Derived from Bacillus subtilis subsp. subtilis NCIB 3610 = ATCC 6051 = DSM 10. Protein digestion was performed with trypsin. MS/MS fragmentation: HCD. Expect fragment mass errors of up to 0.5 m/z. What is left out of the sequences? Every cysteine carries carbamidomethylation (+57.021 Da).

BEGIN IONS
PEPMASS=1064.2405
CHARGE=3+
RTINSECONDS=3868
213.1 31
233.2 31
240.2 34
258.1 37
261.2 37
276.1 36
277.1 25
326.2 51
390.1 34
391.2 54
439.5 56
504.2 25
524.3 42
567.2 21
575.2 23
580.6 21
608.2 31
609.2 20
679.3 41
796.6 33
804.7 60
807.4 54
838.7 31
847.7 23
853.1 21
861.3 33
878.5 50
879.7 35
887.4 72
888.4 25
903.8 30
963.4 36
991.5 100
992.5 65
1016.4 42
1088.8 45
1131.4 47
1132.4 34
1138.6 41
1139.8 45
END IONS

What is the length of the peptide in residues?
28 residues in total.

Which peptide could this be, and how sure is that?
[Gln->pyro-Glu]-QRLNIAQAIFEKPDILLLDEPTNAIDEK (prob. 99%)

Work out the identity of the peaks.
y2 276.1; y3 391.2; y4 504.2; y5 575.2; b5 608.2; b6 679.3; b14++ 804.7; b7 807.4; b15++ 861.3; b8 878.5; y8 887.4; y8 isotope 888.4; b9 991.5; b9 isotope 992.5; y9 1016.4; y10 1131.4; y10 isotope 1132.4; b10 1138.6